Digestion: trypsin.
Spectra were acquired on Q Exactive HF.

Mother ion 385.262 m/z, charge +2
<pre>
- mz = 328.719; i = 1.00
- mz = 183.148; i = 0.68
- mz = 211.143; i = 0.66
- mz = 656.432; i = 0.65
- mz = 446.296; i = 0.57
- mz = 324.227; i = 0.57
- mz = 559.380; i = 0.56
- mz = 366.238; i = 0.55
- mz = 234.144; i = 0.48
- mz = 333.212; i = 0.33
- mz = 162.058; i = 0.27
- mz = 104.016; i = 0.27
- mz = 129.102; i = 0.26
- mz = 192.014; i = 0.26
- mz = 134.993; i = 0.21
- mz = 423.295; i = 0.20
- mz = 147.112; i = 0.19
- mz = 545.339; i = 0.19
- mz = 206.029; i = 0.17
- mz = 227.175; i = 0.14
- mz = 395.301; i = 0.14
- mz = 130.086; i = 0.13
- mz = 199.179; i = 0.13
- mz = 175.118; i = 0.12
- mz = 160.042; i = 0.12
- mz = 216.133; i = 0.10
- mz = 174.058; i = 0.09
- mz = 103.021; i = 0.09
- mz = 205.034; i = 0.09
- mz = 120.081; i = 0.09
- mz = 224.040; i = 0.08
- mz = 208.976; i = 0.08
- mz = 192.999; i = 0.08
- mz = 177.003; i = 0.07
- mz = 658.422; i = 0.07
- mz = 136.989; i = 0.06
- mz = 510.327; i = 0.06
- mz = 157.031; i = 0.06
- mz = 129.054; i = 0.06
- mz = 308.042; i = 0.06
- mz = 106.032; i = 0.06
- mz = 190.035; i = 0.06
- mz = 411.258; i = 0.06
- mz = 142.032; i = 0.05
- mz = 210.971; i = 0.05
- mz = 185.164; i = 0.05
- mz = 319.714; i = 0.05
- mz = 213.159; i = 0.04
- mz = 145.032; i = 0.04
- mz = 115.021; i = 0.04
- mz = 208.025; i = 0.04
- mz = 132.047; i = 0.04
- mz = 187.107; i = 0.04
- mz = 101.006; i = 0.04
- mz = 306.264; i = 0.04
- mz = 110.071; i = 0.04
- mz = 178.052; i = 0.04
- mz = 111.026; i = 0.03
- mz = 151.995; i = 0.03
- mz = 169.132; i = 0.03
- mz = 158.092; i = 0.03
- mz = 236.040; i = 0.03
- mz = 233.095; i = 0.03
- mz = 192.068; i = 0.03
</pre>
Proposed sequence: IPLLVSK
Assignment confidence: 50%
Could also be: LPLLVSK [50%]
These differ only by I and L, which have the same mass.
Observed mass: 768.509 Da
Explained peaks under the best match: 328.719 = y6²⁺; 183.148 = a2; 211.143 = b2; 656.432 = y6; 446.296 = y4; 324.227 = b3; 559.380 = y5; 234.144 = y2; 333.212 = y3; 129.102 = y1-H2O; 423.295 = internal-PLLV; 147.112 = y1; 227.175 = internal-LL; 130.086 = y1-NH3; 199.179 = internal-LL-CO; 216.133 = y2-H2O; 510.327 = internal-PLLVS; 185.164 = internal-LV-CO; 319.714 = y6-H2O²⁺; 213.159 = internal-LV; 187.107 = internal-VS